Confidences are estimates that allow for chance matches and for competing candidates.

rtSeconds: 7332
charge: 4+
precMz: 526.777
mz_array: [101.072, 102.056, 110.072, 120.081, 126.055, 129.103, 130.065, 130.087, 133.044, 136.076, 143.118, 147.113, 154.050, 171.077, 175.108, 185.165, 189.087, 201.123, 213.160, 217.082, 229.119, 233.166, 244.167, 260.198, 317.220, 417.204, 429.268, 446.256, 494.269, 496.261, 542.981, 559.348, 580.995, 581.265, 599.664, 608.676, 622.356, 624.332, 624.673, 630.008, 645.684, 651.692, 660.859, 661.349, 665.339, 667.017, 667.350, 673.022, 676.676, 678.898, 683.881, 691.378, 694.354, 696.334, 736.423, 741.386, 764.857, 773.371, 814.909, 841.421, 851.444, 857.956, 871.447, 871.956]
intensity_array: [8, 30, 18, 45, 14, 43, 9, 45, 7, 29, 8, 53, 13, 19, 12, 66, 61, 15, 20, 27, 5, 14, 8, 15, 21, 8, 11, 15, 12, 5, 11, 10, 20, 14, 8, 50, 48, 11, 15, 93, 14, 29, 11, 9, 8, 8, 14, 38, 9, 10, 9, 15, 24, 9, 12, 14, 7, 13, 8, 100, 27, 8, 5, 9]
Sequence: SEM(+15.99)NRNISRLQAEIEGLK (99%)
PTMs: oxidation on M3
Elemental formula: C86H150N28O31S
Explained intensity: 42%
Backbone bonds with an ion: 11 of 17
Protein: Keratin, type II cytoskeletal 8 (KRT8, P05787)
Taxon: Homo sapiens
Neutral mass: 2103.079 Da
Order not shown by the fragments: R5-N6, S8-E13
Annotated peaks:
- y(1), 147.113
- y(2), 260.198
- y(3), 317.220
- y(4), 446.256
- y(5), 559.348
- y(11)²⁺, 622.356
- y(12)²⁺, 678.898
- y(14)³⁺, 542.981
- y(15)³⁺, 580.995
- y(16)³⁺, 630.008
- y(17)³⁺, 673.022
- b(2), 217.082
- b(13)²⁺, 773.371
- y(1)-H2O, 129.103
- y(1)-NH3, 130.087
- b(13)-NH3²⁺, 764.857
- a(2), 189.087
- imm. Q, 101.072
- imm. E, 102.056

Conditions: This one is from Homo sapiens. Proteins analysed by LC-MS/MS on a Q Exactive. Sample details: method: Q Exactive, LC-MS/MS. Frag. method: HCD.